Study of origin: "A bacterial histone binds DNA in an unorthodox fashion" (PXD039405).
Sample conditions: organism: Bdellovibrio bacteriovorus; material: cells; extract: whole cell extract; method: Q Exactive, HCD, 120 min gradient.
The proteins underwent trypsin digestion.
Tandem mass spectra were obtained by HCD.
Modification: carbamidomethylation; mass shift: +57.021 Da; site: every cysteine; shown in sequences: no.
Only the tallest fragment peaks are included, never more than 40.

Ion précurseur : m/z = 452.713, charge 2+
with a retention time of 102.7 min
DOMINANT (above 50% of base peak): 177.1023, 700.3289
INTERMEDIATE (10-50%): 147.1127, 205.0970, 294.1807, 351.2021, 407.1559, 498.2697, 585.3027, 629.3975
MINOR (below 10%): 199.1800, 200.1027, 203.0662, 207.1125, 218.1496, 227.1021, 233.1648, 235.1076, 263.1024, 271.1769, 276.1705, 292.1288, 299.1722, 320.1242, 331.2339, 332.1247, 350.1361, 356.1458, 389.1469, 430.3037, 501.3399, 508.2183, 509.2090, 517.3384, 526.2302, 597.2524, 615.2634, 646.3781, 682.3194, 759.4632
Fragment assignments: 147.1127 -> y1 | 294.1807 -> y2 | 351.2021 -> y3 | 498.2697 -> y4 | 585.3027 -> y5 | 700.3289 -> y6 | 205.0970 -> b2 | 320.1242 -> b3 | 407.1559 -> b4 | 276.1705 -> y2-H2O | 682.3194 -> y6-H2O | 389.1469 -> b4-H2O | 177.1023 -> a2 | 292.1288 -> a3 | 203.0662 -> int(DS) | 207.1125 -> int(SF-CO) | 235.1076 -> int(SF) | 263.1024 -> int(FD) | 332.1247 -> int(FDS-H2O) | 350.1361 -> int(FDS)
Best hit: GFDSFGFK (0.99)
Modified residues: none; Intensity explained: 79%; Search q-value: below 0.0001; Species: Bdellovibrio bacteriovorus; Residues whose order the peaks leave open: G1-F2
Probable second peptide in the scan: TASPEEIGAAVLAK (3+), giving 218.1496 -> y2 | 331.2339 -> y3 | 430.3037 -> y4 | 501.3399 -> y5 | 615.2634 -> b6 | 629.3975 -> y7